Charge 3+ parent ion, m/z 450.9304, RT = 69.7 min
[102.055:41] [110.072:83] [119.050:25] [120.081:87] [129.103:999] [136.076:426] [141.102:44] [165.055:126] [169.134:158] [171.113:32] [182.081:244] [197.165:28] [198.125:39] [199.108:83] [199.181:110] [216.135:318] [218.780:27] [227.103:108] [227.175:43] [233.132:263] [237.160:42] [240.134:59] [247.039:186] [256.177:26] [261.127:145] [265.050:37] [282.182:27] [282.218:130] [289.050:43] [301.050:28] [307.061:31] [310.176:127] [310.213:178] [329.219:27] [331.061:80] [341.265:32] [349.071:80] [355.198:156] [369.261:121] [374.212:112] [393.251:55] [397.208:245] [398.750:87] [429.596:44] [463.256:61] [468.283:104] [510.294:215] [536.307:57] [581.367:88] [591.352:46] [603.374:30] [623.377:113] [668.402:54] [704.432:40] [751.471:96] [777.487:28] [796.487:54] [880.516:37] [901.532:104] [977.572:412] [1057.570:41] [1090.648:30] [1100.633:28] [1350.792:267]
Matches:
- M[+15.9949]LLPEKLISKY [99%]
Mass error: +4.8 ppm | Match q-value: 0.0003 | Protein match: Ubiquitin thioesterase otulin (OTULIN, Q96BN8) | Residues: 155-165 | Observed mass: 1349.769 Da
Fragment ions:
- 102.055: E immonium
- 136.076: Y immonium
- 182.081: y1
- 199.108: y3^2
- 233.132: a2
- 261.127: b2
- 310.176: y2
- 310.213: b3-64
- 329.219: internal ISK
- 355.198: internal PEK
- 374.212: b3
- 397.208: y3
- 429.596: prec-64^3
- 468.283: internal LPEK
- 510.294: y4
- 536.307: b5-64
- 581.367: internal PEKLI
- 623.377: y5
- 668.402: internal PEKLIS
- 751.471: y6
- 777.487: b7-64
- 880.516: y7
- 977.572: y8
- 1090.648: y9

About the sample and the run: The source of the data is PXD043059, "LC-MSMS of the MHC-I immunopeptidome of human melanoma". Sample organism: Homo sapiens. Sample conditions: extract: MHC class I immunoprecipitated peptides. The workflow contained no protease digestion step. These spectra were measured on orbitrap.